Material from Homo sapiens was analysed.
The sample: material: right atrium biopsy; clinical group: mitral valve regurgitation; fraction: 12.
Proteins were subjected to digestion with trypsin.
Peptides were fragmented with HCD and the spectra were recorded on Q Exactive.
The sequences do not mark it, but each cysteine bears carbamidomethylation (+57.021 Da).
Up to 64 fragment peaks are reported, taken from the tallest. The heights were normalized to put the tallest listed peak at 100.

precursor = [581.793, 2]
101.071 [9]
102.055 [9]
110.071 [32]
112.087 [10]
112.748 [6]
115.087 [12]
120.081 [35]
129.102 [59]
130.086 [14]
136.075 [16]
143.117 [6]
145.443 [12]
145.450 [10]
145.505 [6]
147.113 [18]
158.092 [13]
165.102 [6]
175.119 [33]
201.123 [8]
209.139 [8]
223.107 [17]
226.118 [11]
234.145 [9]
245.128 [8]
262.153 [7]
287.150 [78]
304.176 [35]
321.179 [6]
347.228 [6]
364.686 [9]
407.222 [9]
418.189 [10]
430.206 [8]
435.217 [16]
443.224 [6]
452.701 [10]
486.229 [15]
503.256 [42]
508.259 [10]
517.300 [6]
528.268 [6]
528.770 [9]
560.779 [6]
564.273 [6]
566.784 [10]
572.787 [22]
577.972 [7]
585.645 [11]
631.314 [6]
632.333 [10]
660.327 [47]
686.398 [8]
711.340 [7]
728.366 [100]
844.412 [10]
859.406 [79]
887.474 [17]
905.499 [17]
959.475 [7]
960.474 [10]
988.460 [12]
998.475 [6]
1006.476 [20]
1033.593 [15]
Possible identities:
1. FRMPQPSSGR	firm, 99%
Modifications: none
Chemical formula: C49H79N17O14S
Calculated monoisotopic mass: 1161.5713 Da
Bond coverage: 7 of 9
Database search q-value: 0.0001
Protein: NADH dehydrogenase [ubiquinone] flavoprotein 3, mitochondrial (NDUFV3, P56181)
Neutral mass: 1161.571 Da
Order not shown by the fragments: P6-S7, S8-G9
Fragment ions:
175.119  y1
503.256  y5
631.314  y6
728.366  y7
364.686  y7^2
859.406  y8
430.206  y8^2
508.259  y9^2
304.176  b2
435.217  b3
660.327  b5
844.412  b7
988.460  b9
158.092  y1-NH3
486.229  y5-NH3
711.340  y7-NH3
998.475  y9-NH3
287.150  b2-NH3
418.189  b3-NH3
407.222  a3
632.333  a5
960.474  a9
572.787  prec-H2O^2
226.118  int. PQ
101.071  Imm-Q
112.087  Imm-R-NH3
120.081  Imm-F